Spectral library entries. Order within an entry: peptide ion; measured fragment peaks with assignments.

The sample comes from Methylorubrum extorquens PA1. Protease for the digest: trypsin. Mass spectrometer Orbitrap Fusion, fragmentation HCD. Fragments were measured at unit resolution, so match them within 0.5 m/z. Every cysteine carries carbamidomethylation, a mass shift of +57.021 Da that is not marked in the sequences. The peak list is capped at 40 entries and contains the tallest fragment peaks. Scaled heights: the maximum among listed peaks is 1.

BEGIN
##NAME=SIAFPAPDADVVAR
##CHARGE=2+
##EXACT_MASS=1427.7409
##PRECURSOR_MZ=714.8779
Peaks
	peak 120.2 I=0.17 "Imm-F"
	peak 141.2 I=0.06
	peak 169.2 I=0.10
	peak 173.2 I=0.18 "a2"
	peak 185.1 I=0.07
	peak 191.1 I=0.08
	peak 199.1 I=0.08
	peak 201.2 I=0.32 "b2"
	peak 227.2 I=0.12
	peak 257.1 I=0.06
	peak 272.1 I=0.82 "b3"
	peak 303.1 I=0.10
	peak 344.9 I=0.06
	peak 360.0 I=0.06
	peak 374.1 I=0.09
	peak 391.1 I=0.11
	peak 392.1 I=0.09
	peak 421.7 I=0.40 "y8^2"
	peak 444.3 I=0.07 "y4"
	peak 457.4 I=0.06 "y9^2"
	peak 491.0 I=0.06
	peak 505.8 I=0.35 "y10^2"
	peak 557.5 I=0.07
	peak 560.1 I=0.08
	peak 579.6 I=0.16 "y11^2"
	peak 596.5 I=0.11
	peak 630.4 I=0.13 "y6"
	peak 726.5 I=0.11
	peak 743.0 I=0.10
	peak 746.7 I=0.09
	peak 747.4 I=0.08
	peak 774.1 I=0.06
	peak 842.6 I=0.34 "y8"
	peak 843.5 I=0.06 "y8 M+1"
	peak 844.4 I=0.10
	peak 845.6 I=0.07
	peak 857.7 I=0.06
	peak 913.7 I=0.11 "y9"
	peak 1010.7 I=1.00 "y10"
	peak 1011.8 I=0.11 "y10 M+1"
END
Match confidence: 0.99

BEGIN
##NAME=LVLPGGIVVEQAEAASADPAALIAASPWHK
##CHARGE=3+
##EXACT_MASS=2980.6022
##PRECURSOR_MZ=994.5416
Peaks
	peak 169.2 I=0.13
	peak 185.3 I=0.45 "a2"
	peak 186.1 I=0.13
	peak 213.2 I=1.00 "b2"
	peak 214.2 I=0.13
	peak 284.1 I=0.17 "y2 or y4^2"
	peak 325.2 I=0.18
	peak 326.3 I=0.14
	peak 424.2 I=0.14
	peak 537.3 I=0.17 "b6"
	peak 567.4 I=0.26 "y4"
	peak 576.3 I=0.16
	peak 631.6 I=0.49 "y12^2"
	peak 632.6 I=0.19
	peak 652.6 I=0.14
	peak 654.4 I=0.19 "y5"
	peak 689.4 I=0.13
	peak 725.5 I=0.25 "y6"
	peak 747.5 I=0.12
	peak 768.7 I=0.13
	peak 782.7 I=0.13
	peak 796.5 I=0.40 "y7"
	peak 797.5 I=0.18 "y7 M+1"
	peak 818.2 I=0.18
	peak 886.6 I=0.60 "y27^3"
	peak 909.6 I=0.25 "y8 or b19^2"
	peak 910.6 I=0.13
	peak 924.2 I=0.19 "y28^3"
	peak 939.5 I=0.12 "y19^2"
	peak 960.5 I=0.70
	peak 1022.6 I=0.14 "y9"
	peak 1093.7 I=0.17 "y10"
	peak 1117.3 I=0.23 "y22^2"
	peak 1122.7 I=0.16
	peak 1166.9 I=0.16 "y23^2"
	peak 1261.7 I=0.28 "y12"
	peak 1262.7 I=0.28 "y12 M+1"
	peak 1329.1 I=0.45 "y27^2"
	peak 1395.7 I=0.13
	peak 1396.7 I=0.14
END
Match confidence: 0.99

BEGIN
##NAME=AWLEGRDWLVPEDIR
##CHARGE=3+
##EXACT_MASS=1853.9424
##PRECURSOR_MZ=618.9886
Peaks
	peak 120.2 I=0.10
	peak 130.1 I=0.13
	peak 132.2 I=0.08
	peak 159.1 I=0.15 "Imm-W"
	peak 175.1 I=0.10 "y1"
	peak 187.1 I=0.25
	peak 230.1 I=0.18 "a2"
	peak 233.2 I=0.16
	peak 244.1 I=0.14
	peak 253.2 I=0.08
	peak 258.1 I=0.34 "b2"
	peak 288.1 I=1.00 "y2"
	peak 289.2 I=0.18
	peak 315.2 I=0.61 "y5^2"
	peak 376.4 I=0.08
	peak 404.3 I=0.11
	peak 494.0 I=0.20
	peak 532.4 I=0.10 "y4"
	peak 550.7 I=0.12
	peak 554.5 I=0.09
	peak 564.4 I=0.09 "b9^2"
	peak 629.4 I=0.74 "y5"
	peak 630.4 I=0.31 "y5 M+1"
	peak 645.4 I=0.24
	peak 678.4 I=0.11 "y11^2"
	peak 679.5 I=0.13
	peak 716.5 I=0.32
	peak 728.6 I=0.14 "y6"
	peak 742.8 I=0.17 "y12^2"
	peak 743.6 I=0.20
	peak 774.4 I=0.09
	peak 799.9 I=0.70 "y13^2"
	peak 800.7 I=0.11
	peak 828.4 I=0.10 "b7"
	peak 849.5 I=0.11
	peak 978.5 I=0.18
	peak 1127.7 I=0.13 "b9"
	peak 1128.8 I=0.10 "b9 M+1"
	peak 1310.8 I=0.09
	peak 1311.8 I=0.22
END
Match confidence: 0.99